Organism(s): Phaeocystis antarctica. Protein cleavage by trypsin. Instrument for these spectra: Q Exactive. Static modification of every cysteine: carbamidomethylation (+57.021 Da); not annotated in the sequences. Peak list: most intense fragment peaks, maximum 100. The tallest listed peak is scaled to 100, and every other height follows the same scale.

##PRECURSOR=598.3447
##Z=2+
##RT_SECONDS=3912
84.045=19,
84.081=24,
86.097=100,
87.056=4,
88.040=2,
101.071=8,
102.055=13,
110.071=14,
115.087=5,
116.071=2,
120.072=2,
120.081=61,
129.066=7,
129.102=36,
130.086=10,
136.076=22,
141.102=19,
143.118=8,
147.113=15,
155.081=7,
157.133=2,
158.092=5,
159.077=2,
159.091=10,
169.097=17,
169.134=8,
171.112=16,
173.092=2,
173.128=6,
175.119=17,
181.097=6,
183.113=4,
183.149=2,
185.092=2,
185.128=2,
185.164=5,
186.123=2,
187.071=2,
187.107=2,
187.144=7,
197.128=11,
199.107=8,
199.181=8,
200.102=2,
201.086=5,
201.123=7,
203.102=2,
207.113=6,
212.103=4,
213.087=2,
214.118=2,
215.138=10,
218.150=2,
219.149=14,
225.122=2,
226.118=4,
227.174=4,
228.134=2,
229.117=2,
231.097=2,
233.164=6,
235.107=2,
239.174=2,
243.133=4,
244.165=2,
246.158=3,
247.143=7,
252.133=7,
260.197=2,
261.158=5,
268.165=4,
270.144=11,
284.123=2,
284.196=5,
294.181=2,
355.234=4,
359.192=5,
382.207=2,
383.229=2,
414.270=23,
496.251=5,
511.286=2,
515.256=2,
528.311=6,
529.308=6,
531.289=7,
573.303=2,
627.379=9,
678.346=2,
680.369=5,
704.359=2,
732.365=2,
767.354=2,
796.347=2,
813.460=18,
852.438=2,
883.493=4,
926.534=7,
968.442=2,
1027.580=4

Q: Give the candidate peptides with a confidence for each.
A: APTIWVNPGLK
Confidence: confident
Other possibilities: none found

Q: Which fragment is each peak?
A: y1 = 147.113 | y2 = 260.197 | y4 = 414.270 | y5 = 528.311 | y6 = 627.379 | y7 = 813.460 | y8 = 926.534 | y9 = 1027.580 | b2 = 169.097 | b3 = 270.144 | b4 = 383.229 | y1-H2O = 129.102 | y1-NH3 = 130.086 | y5-NH3 = 511.286 | b3-H2O = 252.133 | a2 = 141.102 | a4 = 355.234 | internal PGL = 268.165 | internal NPGL = 382.207 | K-NH3 immonium = 84.081 | L/I immonium = 86.097 | N immonium = 87.056 | W immonium = 159.091